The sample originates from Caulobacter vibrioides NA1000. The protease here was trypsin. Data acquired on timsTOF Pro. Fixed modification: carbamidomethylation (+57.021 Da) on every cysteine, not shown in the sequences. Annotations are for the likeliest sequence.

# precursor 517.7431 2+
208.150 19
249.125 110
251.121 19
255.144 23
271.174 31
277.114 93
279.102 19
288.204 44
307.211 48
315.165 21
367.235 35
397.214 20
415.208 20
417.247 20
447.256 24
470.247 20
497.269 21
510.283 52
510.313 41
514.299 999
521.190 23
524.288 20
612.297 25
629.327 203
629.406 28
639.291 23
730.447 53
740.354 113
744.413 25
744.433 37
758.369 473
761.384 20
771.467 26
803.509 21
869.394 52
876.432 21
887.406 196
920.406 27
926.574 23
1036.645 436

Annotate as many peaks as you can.
288.204: y2; 417.247: y3; 514.299: y4; 629.327: y5; 315.165: y5++; 758.369: y6; 887.406: y7; 277.114: b2; 521.190: b4; 271.174: y2-NH3; 497.269: y4-NH3; 612.297: y5-NH3; 740.354: y6-H2O; 869.394: y7-H2O; 249.125: a2

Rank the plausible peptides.
#1 FEEDPELR: 0.99

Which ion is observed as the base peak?
m/z 514.299, ion y4, the last 4 residues (PELR), charge 1+.

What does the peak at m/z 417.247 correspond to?
At m/z 417.247: y3, corresponding to the last 3 residues (ELR), charge 1+.

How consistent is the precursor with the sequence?
From the calculated m/z, 517.7431, an error of 0.0 ppm follows.

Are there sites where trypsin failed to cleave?
Missed cleavages: none.